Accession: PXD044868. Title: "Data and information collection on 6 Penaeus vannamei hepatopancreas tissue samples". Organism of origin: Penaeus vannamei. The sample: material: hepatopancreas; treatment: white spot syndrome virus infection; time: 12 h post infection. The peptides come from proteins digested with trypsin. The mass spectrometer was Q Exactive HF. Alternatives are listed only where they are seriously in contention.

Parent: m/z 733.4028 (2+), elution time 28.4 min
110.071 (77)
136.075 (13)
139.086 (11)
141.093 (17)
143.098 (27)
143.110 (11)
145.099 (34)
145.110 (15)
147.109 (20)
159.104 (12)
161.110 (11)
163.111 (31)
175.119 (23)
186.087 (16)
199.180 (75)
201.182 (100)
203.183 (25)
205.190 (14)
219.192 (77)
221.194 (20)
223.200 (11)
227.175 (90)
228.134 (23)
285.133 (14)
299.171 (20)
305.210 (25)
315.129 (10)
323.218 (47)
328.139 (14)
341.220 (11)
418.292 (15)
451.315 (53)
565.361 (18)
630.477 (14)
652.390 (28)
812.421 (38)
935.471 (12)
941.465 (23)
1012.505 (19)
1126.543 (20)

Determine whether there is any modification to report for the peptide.
Yes. Present: carbamidomethylation on C7 and an iTRAQ 8-plex tag on K10.

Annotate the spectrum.
451.32,y1
565.36,y2
652.39,y3
812.42,y4
941.47,y5
1012.51,y6
1126.54,y7
227.18,b2
199.18,a2
299.17,int(INA)
315.13,int(NAE)
341.22,int(LIN)
305.21,tag ion

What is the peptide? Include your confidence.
{"ILINAEC(+57.02)SNK(+304.21)": "confident, 99%"}